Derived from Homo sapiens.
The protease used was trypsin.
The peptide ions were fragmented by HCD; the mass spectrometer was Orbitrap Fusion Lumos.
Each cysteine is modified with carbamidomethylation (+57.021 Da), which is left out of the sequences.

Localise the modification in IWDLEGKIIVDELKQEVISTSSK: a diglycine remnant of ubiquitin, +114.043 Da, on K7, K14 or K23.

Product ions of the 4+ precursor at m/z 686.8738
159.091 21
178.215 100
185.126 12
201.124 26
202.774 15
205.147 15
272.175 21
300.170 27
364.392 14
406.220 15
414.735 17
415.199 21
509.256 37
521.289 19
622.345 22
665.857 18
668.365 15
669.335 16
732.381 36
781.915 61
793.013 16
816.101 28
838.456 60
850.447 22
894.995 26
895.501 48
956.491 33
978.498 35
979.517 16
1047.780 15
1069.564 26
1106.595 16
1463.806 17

Ion(s) y13++ at 732.381, y14++ at 781.915 and y15++ at 838.456: match for K7, no match for K14. The signal assigned to y5 at 509.256, y14++ at 781.915 and y15++ at 838.456 is compatible with K7 and not with K23. With the modification at K7, the peptide reads IWDLEGK[+114.0429]IIVDELKQEVISTSSK.

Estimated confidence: very strong, 99%
Matched peaks: 159.09 [imm. W]; 201.12 [internal IS]; 272.18 [a2]; 300.17 [b2]; 415.20 [b3]; 509.26 [y5]; 622.35 [y6]; 665.86 [y12-H2O++]; 732.38 [y13++]; 781.92 [y14++]; 838.46 [y15++]; 850.45 [y8]; 895.00 [y16++]; 895.50 [y16++ 13C]; 956.49 [b7]; 978.50 [y9]; 1069.56 [b8]; 1106.60 [y10]